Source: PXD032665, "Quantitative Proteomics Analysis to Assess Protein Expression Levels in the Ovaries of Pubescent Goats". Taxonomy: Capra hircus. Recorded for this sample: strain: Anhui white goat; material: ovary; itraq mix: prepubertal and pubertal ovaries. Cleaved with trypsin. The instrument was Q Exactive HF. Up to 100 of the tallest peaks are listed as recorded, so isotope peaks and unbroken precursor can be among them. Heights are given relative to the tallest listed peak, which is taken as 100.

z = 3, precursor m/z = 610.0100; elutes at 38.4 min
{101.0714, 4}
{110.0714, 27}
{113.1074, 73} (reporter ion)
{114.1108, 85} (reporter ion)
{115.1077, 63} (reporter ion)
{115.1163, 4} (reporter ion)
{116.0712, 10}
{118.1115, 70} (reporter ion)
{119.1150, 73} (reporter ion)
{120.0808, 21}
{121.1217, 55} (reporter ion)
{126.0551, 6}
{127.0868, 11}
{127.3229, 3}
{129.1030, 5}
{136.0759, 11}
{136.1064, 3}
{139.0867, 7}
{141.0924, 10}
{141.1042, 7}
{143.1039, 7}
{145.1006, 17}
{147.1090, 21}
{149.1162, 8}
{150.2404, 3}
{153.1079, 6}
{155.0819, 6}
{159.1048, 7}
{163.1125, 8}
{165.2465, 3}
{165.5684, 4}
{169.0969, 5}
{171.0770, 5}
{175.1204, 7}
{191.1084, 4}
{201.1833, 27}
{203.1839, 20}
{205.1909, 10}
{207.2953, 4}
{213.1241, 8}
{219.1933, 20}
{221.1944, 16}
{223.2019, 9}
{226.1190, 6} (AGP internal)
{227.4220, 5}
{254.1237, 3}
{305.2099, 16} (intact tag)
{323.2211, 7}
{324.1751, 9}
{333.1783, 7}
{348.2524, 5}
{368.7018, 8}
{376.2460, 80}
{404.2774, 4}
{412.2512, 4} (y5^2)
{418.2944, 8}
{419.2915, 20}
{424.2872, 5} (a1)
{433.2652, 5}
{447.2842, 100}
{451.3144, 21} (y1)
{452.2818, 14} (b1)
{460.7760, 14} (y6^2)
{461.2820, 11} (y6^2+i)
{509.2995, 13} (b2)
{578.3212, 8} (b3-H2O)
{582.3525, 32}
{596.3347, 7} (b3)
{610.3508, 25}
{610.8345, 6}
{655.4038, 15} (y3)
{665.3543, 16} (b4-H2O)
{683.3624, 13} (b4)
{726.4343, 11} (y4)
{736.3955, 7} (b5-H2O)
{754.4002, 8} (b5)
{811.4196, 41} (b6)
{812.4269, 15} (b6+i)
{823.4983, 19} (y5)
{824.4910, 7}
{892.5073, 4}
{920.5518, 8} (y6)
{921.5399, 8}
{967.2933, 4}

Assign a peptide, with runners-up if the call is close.
#1 [iTRAQ8plex]-FGSSAGPPPAGFK[iTRAQ8plex], secure, 99%

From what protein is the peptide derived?
Store-operated calcium entry-associated regulatory factor (SARAF, A0A452EAK3), residues 218 to 230; number of other genes with the same peptide: 4.

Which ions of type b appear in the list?
b1, b2, b3, b4, b5 and b6.

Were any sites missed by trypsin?
No.

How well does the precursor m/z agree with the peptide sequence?
We calculate m/z 610.0120, so the error is -3.2 ppm.